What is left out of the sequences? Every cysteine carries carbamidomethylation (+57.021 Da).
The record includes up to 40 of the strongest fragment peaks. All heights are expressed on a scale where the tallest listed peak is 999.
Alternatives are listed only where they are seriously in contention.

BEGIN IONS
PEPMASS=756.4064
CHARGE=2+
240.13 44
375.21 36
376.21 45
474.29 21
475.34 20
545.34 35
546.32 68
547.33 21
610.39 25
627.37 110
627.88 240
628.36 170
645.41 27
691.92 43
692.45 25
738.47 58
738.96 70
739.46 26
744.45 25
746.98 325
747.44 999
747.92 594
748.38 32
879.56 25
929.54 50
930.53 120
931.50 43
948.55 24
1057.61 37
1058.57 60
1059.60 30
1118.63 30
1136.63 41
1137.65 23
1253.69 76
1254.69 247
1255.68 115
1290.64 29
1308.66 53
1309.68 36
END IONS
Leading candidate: EKPVQGEVVAVGN[+0.9840]GK
Conf.: 98%
Mods: deamidation on N13
Formula: C65H110N18O23
Monoisotopic mass: 1510.7991 Da
Error: -0.6 ppm
Share of listed intensity explained: 60%
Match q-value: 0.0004
Protein's organism: Acidithiobacillus caldus
Residues whose order the peaks leave open: P3-V4, G6-E7, A10-V11, G12-N13, G14-K15
Peak annotations: 376.21 y4; 546.32 y6; 645.41 y7; 744.45 y8; 930.53 y10; 1058.57 y11; 1254.69 y13; 627.88 y13++; 691.92 y14++; 1136.63 b11; 1308.66 b13; 627.37 y7-H2O; 240.13 b2-H2O; 948.55 b9-H2O; 1118.63 b11-H2O; 1290.64 b13-H2O; 747.44 precursor-H2O++; 547.33 y6 M+1; 931.50 y10 M+1; 1059.60 y11 M+1; 1137.65 b11 M+1; 1255.68 y13 M+1; 1309.68 b13 M+1

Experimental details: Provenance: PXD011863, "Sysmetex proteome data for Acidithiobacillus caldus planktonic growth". The sample originates from Acidithiobacillus caldus. The sample: material: planktonic cells. Proteolysis: trypsin. Data acquired on LTQ Orbitrap Elite. Fragment masses are of low resolution, good to about 0.5 m/z.